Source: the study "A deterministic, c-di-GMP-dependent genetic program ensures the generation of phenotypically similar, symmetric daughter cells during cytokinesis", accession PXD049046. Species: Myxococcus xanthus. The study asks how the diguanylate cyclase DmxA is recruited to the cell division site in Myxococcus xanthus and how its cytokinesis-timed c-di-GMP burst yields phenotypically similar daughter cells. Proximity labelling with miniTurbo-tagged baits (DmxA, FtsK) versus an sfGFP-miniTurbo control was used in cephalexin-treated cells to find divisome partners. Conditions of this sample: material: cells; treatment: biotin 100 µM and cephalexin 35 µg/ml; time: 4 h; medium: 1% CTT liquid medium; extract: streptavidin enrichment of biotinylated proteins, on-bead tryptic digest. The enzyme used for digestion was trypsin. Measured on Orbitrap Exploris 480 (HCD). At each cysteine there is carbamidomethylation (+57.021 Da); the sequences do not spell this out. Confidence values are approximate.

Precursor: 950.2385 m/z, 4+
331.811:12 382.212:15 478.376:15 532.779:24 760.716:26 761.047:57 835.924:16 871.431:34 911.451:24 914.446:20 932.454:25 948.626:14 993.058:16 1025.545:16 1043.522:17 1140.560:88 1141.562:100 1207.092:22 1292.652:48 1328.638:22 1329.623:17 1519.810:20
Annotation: y12+ at 1328.64, y16++ at 835.92, y17++ +A at 871.43, y22++ at 1140.56, y22+++ at 760.72, b5+ at 382.21, b14+ at 1292.65, y22+++ iso1 at 761.05
Suggested sequence: GPGGIPAGENTILDIIPVDQVAGATIGITAHAMDVEER
Est. probability: 0.60